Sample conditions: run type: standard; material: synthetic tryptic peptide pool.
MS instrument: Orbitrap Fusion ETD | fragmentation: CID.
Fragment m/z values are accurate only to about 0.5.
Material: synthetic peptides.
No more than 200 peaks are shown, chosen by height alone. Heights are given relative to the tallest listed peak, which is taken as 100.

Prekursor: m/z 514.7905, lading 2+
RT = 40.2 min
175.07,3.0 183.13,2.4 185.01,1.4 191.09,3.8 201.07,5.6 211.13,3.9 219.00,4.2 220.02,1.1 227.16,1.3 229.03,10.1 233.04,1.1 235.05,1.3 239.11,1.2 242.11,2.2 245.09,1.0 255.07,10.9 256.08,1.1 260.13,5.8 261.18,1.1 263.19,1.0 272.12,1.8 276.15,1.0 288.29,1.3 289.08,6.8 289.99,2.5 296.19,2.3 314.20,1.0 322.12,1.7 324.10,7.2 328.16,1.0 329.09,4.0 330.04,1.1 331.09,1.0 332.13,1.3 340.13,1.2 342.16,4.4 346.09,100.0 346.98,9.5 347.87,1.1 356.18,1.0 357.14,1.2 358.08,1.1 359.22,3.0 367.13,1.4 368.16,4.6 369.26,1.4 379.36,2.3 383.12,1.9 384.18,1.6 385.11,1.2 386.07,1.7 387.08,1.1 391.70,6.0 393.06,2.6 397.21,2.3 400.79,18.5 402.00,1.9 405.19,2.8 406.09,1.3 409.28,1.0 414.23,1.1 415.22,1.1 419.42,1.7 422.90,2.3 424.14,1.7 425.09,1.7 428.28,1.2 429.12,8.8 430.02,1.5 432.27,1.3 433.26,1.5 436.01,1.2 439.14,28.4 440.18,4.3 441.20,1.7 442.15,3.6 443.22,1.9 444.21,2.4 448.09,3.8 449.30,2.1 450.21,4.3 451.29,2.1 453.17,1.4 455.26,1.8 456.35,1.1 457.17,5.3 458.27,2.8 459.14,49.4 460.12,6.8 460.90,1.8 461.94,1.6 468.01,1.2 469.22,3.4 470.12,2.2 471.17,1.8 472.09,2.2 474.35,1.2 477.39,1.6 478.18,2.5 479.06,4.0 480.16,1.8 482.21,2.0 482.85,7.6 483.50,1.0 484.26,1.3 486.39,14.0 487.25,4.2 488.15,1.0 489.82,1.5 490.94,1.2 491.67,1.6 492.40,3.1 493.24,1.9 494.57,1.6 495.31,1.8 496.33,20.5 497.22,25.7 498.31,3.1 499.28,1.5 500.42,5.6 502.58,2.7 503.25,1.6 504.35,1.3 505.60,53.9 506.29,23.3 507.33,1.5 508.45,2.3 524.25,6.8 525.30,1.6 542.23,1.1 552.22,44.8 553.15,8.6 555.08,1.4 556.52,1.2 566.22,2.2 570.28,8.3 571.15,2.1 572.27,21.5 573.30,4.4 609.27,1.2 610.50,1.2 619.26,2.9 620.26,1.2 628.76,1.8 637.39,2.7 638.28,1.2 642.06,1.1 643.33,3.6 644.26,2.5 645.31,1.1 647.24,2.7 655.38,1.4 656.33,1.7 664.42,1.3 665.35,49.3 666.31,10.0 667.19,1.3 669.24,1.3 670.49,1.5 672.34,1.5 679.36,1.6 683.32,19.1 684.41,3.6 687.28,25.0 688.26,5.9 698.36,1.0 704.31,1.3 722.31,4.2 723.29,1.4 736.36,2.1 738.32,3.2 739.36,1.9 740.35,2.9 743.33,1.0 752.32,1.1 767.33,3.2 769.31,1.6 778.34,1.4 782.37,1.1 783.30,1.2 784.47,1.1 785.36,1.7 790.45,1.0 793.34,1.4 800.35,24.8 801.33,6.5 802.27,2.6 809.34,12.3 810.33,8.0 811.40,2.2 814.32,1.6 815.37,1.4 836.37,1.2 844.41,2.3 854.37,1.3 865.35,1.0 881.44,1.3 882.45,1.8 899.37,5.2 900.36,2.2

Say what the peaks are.
y1 +R 175.07
y2 +N 289.08
y3 +G 346.09
y4 +L 459.14
y5 +L 572.27
y6 +D 687.28
y7 +L 800.35
y7++ 400.79
y8 +V 899.37
b2 +EV 229.03
b3 +L 342.16
b4 +D 457.17
b5 +L 570.28
b6 +L 683.32
b7 +G 740.35
y3-NH3 329.09
y4-NH3 442.15
b2-H2O 211.13
b3-H2O 324.10
b4-H2O 439.14
b5-H2O 552.22
b6-H2O 665.35
b7-H2O 722.31
a2 201.07
a4 429.12
precursor-H2O++ 505.60
b4-H2O iso1 440.18
y4 iso1 460.12
b5-H2O iso1 553.15
b5 iso1 571.15
y5 iso1 573.30
b6-H2O iso1 666.31
b6 iso1 684.41
y6 iso1 688.26
b7-H2O iso1 723.29
y7 iso1 801.33
y8 iso1 900.36

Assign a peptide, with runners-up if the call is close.
EVLDLLGNR [0.99]

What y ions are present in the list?
y1, y2, y3, y4, y5, y6, y7 and y8.

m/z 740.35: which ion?
Identity of m/z 740.35: b7 - the first 7 residues (EVLDLLG), charge 1+.

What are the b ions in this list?
b2, b3, b4, b5, b6 and b7.

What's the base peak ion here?
m/z 346.09 is assigned as y3, that is, the last 3 residues (GNR), charge 1+.